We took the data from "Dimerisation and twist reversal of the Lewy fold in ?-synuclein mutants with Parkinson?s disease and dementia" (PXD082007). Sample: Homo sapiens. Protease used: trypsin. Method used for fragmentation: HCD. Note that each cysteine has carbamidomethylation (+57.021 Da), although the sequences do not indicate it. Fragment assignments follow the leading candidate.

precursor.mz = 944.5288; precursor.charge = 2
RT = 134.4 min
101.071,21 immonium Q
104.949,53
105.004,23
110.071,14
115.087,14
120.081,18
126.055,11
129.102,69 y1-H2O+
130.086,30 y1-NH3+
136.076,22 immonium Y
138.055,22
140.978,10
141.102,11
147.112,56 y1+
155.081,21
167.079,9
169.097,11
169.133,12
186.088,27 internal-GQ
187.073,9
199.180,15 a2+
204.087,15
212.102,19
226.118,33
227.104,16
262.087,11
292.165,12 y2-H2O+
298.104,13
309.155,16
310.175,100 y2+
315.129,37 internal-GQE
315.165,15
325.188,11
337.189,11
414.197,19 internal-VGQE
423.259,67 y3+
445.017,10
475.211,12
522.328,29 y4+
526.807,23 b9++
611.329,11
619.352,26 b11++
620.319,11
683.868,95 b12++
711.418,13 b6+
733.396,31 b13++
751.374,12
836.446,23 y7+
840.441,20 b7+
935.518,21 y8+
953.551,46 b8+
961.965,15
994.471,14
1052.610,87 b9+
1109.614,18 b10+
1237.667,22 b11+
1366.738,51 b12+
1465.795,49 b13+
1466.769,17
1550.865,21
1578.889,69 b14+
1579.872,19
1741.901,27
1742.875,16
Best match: IIQRAEELVGQEVLYK - firm, 99%
Modifications: none | Molecular formula: C85H142N22O26 | Calculated mass: 1887.0466 Da | Precursor mass error: -1.9 ppm | Matched intensity: 65% | Cleavages seen: 10 of 15 | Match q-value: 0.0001 | From protein: Phospholipase A and acyltransferase 3 (PLAAT3, P53816) | Observed mass: 1887.043 Da | Order not shown by the fragments: I1-E6